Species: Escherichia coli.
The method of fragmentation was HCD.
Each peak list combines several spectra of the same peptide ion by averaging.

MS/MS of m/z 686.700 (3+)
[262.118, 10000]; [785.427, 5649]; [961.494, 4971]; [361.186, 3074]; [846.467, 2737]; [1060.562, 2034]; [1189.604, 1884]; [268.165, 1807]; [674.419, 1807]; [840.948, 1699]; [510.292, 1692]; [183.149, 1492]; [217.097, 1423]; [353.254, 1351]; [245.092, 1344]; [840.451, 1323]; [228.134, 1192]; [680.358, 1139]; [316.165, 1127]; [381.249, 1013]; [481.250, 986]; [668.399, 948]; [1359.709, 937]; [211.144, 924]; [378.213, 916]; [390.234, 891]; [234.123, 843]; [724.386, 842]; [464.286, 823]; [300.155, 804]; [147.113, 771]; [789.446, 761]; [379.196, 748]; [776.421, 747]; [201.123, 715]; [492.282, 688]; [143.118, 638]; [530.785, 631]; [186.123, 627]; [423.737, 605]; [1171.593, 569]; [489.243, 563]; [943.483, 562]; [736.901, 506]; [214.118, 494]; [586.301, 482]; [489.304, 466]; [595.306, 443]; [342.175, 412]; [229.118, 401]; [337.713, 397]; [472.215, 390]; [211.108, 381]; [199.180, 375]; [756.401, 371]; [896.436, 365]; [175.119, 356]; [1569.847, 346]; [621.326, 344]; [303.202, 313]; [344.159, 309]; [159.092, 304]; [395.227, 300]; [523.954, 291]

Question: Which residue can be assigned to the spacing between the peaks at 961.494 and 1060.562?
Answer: A residue mass of 99.068, that of valine (V), matches the observed gap of 99.068.

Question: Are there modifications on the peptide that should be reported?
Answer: Yes, it is modified: deamidation on N11 and deamidation on N13.

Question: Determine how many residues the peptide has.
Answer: 20 residues in total.

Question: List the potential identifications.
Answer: {"FNVQPLGIEVN(deam)GN(deam)GKVSGVK": "secure"}

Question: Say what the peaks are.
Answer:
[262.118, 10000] [b2]; [785.427, 5649] [?]; [961.494, 4971] [y10]; [361.186, 3074] [b3]; [846.467, 2737] [y9]; [1060.562, 2034] [y11]; [1189.604, 1884] [y12]; [268.165, 1807] [int. PLG]; [674.419, 1807] [y7]; [840.948, 1699] [y17-NH3^2+]; [510.292, 1692] [int. PLGIE]; [183.149, 1492] [int. PL-CO]; [217.097, 1423] [?]; [353.254, 1351] [?]; [245.092, 1344] [b2-NH3]; [840.451, 1323] [y17-H2O^2+]; [228.134, 1192] [int. VQ]; [680.358, 1139] [y14^2+]; [316.165, 1127] [?]; [381.249, 1013] [int. PLGI]; [481.250, 986] [y10^2+]; [668.399, 948] [?]; [1359.709, 937] [y14]; [211.144, 924] [int. PL]; [378.213, 916] [?]; [390.234, 891] [y4]; [234.123, 843] [a2]; [724.386, 842] [?]; [464.286, 823] [?]; [300.155, 804] [int. GIE]; [147.113, 771] [y1]; [789.446, 761] [y8]; [379.196, 748] [?]; [776.421, 747] [?]; [201.123, 715] [int. EV-CO]; [492.282, 688] [?]; [143.118, 638] [?]; [530.785, 631] [y11^2+]; [186.123, 627] [int. GK]; [423.737, 605] [y9^2+]; [1171.593, 569] [y12-H2O]; [489.243, 563] [b4]; [943.483, 562] [y10-H2O]; [736.901, 506] [y15^2+]; [214.118, 494] [int. NV]; [586.301, 482] [b5]; [489.304, 466] [y5]; [595.306, 443] [y12^2+]; [342.175, 412] [int. NVQ]; [229.118, 401] [int. EV]; [337.713, 397] [y7^2+]; [472.215, 390] [b4-NH3]; [211.108, 381] [int. EV-H2O]; [199.180, 375] [?]; [756.401, 371] [b7]; [896.436, 365] [?]; [175.119, 356] [?]; [1569.847, 346] [?]; [621.326, 344] [?]; [303.202, 313] [y3]; [344.159, 309] [b3-NH3]; [159.092, 304] [?]; [395.227, 300] [y8^2+]; [523.954, 291] [?]

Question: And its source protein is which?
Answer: Glutamate synthase [NADPH] small chain (gltD, P09832), residues 344 to 363.

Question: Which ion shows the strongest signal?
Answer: The annotation at m/z 262.118 is b2, which stands for the first 2 residues (FN), charge 1+.